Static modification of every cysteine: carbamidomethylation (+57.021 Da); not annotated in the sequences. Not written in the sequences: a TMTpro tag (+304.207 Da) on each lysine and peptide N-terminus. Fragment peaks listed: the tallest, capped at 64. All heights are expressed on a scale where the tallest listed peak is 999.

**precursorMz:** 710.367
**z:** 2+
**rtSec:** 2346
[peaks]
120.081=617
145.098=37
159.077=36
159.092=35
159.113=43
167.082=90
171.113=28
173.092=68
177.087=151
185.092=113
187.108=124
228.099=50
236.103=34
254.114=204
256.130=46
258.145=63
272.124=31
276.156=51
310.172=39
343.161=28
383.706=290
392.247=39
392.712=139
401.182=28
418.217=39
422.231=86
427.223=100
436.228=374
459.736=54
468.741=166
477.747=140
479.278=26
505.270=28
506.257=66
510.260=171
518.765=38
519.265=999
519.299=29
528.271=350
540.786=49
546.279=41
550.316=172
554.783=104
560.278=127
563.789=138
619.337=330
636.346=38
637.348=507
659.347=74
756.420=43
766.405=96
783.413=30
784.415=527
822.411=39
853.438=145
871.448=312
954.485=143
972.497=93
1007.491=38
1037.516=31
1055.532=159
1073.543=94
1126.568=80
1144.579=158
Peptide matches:
1. SSASFSTTAVSA, probability 0.99
Elemental formula: C54[13C]7H99N13[15N]2O23 | Matched intensity: 48% | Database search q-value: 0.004 | Measured neutral mass: 1418.719 Da
Fragment ions:
immonium F 120.081
b5+ 784.415
b4+ 637.348
b4-H2O+ 619.337
b6+ 871.448
b3+ 550.316
b8-H2O+ 1055.532
b9+ 1144.579
y2+ 177.087
b6-H2O+ 853.438
b7-H2O+ 954.485
int VS 187.108
b5-H2O+ 766.405
b8+ 1073.543
b7+ 972.497
b9-H2O+ 1126.568
int TA 173.092
y3-H2O+ 258.145
y3+ 276.156
a5+ 756.420
int VS-CO 159.113
b1+ 392.247
int TA-CO 145.098
y2-H2O+ 159.077
int AV 171.113
b2+ 479.278

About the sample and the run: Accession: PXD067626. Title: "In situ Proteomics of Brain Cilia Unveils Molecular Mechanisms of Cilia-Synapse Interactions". The specimen is from Mus musculus. The sample: extract: streptavidin-enriched biotinylated proteins. Digestion protease: trypsin. Ion dissociation was performed by HCD.